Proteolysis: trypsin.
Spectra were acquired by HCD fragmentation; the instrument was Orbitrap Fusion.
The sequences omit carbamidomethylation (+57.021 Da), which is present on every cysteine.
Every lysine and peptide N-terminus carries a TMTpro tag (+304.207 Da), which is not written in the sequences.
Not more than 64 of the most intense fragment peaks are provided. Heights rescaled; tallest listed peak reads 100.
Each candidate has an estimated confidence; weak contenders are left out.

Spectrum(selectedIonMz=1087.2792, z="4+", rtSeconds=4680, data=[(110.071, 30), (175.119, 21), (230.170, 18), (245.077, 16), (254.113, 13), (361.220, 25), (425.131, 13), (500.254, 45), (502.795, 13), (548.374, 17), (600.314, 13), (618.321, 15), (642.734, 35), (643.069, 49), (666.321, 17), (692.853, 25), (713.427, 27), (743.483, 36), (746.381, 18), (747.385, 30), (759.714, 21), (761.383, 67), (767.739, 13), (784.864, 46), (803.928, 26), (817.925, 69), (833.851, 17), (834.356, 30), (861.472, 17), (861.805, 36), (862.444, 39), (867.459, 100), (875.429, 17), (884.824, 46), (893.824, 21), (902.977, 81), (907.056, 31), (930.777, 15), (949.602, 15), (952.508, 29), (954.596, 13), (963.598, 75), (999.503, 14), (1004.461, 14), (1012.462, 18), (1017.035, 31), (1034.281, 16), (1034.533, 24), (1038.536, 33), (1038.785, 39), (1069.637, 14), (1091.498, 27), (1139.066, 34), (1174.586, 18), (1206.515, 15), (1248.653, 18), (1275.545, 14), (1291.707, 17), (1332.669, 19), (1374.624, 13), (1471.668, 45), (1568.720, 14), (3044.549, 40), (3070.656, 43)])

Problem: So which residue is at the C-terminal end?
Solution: Residue: arginine (R).

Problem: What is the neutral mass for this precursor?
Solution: The value is 4345.088 Da, the product of (m/z − 1.00728) and 4.

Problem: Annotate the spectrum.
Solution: 175.119 = y1; 361.220 = y3; 600.314 = y5-18; 618.321 = y5; 642.734 = b9^3; 643.069 = b9^3+i; 713.427 = b11^3; 743.483 = b5^2; 746.381 = y6; 784.864 = y14-98^2; 833.851 = y14^2; 834.356 = y14^2+i; 875.429 = y7; 907.056 = b8^2; 954.596 = b9-18^2; 963.598 = b9^2; 1004.461 = y8; 1069.637 = b11^2; 1091.498 = y9; 1206.515 = y10; 1275.545 = y11-98; 1291.707 = b15-98^2; 1374.624 = y12-98; 1471.668 = y13-98; 1568.720 = y14-98

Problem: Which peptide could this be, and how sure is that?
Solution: KNTTKPETIPDMEDS(+79.97)PPVS(+79.97)DSEEQQESVR
Estimated confidence: near certain, 98%

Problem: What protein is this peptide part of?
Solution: Death-inducer obliterator 1 (Dido1, Q8C9B9), residues 788 to 816.

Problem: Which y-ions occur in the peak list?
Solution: y1, y3, y5, y6, y7, y8, y9, y10 and y14.